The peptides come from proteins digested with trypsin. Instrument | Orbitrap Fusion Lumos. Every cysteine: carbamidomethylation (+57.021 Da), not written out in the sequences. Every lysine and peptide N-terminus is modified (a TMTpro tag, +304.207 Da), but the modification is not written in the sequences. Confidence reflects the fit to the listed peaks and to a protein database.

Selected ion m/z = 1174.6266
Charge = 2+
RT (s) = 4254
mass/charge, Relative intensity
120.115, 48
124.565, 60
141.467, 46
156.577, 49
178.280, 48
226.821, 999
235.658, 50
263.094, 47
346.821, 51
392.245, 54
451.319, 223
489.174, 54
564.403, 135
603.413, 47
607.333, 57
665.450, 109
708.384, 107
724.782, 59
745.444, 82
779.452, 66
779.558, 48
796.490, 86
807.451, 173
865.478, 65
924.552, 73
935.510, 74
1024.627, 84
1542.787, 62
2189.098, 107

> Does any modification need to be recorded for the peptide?
None.

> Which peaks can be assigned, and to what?
* 451.319 = y1 +K
* 564.403 = y2 +L
* 665.450 = y3 +T
* 796.490 = y4 +M
* 924.552 = y6 +GA
* 392.245 = b1 +S
* 607.333 = b3 +QS
* 708.384 = b4 +T
* 807.451 = b5 +V
* 935.510 = b7 +GA
* 779.452 = a5

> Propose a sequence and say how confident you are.
  SQSTVGAGDSMVGAMTLK	0.99

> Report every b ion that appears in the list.
b1, b3, b4, b5 and b7.

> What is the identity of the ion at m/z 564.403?
The m/z 564.403 peak is y2, meaning the last 2 residues (LK), charge 1+.